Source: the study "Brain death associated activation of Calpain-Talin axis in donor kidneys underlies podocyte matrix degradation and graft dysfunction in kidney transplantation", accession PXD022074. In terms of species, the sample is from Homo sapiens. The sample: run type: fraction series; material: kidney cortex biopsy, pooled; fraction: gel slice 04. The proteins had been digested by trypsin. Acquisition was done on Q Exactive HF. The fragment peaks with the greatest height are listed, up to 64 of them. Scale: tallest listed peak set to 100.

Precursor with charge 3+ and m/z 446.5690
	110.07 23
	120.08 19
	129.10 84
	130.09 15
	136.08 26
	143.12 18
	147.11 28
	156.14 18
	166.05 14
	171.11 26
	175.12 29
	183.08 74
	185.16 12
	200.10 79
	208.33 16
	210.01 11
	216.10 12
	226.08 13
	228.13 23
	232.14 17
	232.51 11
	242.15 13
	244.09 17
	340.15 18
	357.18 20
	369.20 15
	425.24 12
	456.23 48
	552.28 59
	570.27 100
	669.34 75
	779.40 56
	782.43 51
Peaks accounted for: 175.12 -> y1+ +R, 232.14 -> y2+ +G, 369.20 -> y3+ +H, 456.23 -> y4+ +S, 570.27 -> y5+ +N, 669.34 -> y6+ +V, 782.43 -> y7+ +L, 200.10 -> b2+ +AQ, 183.08 -> b2-NH3+, 216.10 -> internal NE-CO, 226.08 -> internal NE-H2O, 228.13 -> internal LN, 242.15 -> internal QL, 244.09 -> internal NE, 357.18 -> internal LNE, 110.07 -> imm(H)
Best candidate: AQLNELVNSHGR
Confidence in the match: 0.99
Close rivals: none in contention
Molecular formula: C55H92N20O19 | Theoretical neutral mass: 1336.6848 Da | Bonds covered: 8 of 11 | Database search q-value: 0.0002 | Protein: Envoplakin (EVPL, Q92817)